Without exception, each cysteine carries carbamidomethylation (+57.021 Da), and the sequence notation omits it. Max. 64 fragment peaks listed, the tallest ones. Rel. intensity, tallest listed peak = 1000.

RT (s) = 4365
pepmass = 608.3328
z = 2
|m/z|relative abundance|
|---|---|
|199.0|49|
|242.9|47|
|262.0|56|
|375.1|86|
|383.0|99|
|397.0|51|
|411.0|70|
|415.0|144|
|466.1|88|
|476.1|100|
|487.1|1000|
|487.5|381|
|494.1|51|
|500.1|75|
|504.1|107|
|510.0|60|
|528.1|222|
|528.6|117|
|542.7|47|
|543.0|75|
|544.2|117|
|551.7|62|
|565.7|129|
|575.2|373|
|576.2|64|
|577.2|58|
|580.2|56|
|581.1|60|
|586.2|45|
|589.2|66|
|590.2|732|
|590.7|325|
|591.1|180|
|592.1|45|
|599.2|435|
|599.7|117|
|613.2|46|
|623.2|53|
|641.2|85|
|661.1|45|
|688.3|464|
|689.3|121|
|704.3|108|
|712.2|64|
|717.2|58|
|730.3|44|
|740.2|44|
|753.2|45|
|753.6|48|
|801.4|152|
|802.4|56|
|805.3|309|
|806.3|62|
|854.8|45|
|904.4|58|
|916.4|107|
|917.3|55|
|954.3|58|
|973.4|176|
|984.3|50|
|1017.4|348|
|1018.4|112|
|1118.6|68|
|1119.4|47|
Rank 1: PTTDILAELSR (near certain)
Formula: C52H90N14O19 | Theoretical neutral mass: 1214.6507 Da | Error: +0.3 ppm | Intensity explained: 51% | Bonds covered: 9 of 10 | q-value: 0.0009 | Neutral mass: 1214.651 Da | Order taken from the database: S10-R11
What each peak is: b2+ 199.0 | y2+ 262.0 | y3+ 375.1 | b4-H2O+ 397.0 | b4+ 415.0 | y4-NH3+ 487.1 | y4+ 504.1 | b5-H2O+ 510.0 | b5+ 528.1 | y5+ 575.2 | y5+ M+1 576.2 | prec-H2O++ 599.2 | a6+ 613.2 | b6-H2O+ 623.2 | b6+ 641.2 | y6+ 688.3 | y6+ M+1 689.3 | b7+ 712.2 | y7+ 801.4 | y7+ M+1 802.4 | y8+ 916.4 | y8+ M+1 917.3 | b9+ 954.3 | y9+ 1017.4 | y9+ M+1 1018.4 | y10+ 1118.6

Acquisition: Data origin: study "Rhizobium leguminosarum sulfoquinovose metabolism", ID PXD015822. The sample analysed here came from Rhizobium cf. leguminosarum. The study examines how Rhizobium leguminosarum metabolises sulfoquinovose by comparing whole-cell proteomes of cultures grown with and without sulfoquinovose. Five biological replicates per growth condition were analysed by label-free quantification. Sample conditions: material: whole cell lysate; treatment: sulfoquinovose. The sample was digested using trypsin. How were the spectra acquired? On LTQ Orbitrap Elite, using CID. The fragment scans are low resolution (about ±0.5 m/z).